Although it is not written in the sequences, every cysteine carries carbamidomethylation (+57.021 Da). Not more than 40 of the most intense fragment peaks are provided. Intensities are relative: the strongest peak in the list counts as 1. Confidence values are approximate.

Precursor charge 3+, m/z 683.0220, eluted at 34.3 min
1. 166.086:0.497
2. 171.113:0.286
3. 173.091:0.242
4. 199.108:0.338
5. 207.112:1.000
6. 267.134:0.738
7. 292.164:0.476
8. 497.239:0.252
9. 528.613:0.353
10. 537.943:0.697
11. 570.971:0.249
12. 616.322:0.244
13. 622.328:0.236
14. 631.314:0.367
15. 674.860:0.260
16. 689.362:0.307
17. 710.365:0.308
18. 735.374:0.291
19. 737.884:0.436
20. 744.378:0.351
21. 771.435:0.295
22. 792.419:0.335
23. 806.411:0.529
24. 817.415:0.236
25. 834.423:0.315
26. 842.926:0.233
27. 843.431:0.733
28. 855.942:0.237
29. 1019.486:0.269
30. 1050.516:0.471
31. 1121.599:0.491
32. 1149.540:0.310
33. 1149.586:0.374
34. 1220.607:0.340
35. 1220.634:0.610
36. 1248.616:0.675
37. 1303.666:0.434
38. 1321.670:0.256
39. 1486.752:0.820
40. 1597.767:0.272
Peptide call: AYKPTPIKESDSVGHVATF
Estimated probability: 90%
Alternatives: n/a
PTMs: none | Explained intensity: 31% | Cleavages seen: 8 of 18 | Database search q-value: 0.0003 | Measured neutral mass: 2046.044 Da | Peptide ends: one end was not made by the enzyme
Matched peaks: a2 (207.112), y14 (1486.752), y2 (267.134), y1 (166.086), y6 (631.314), y16-NH3^2+ (834.423), b7 (771.435), y14-NH3^2+ (735.374), y10 (1019.486), y8 (817.415), y16^2+ (842.926)

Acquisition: Organism(s): Sordaria macrospora. Recorded for this sample: strain: R19027 (wild type); genotype: wild type; genome: PRJNA391581; material: mycelium; time: 7 days; medium: BMM liquid medium; method: trypsin digestion, pH 8. Enzyme used for proteolysis: trypsin.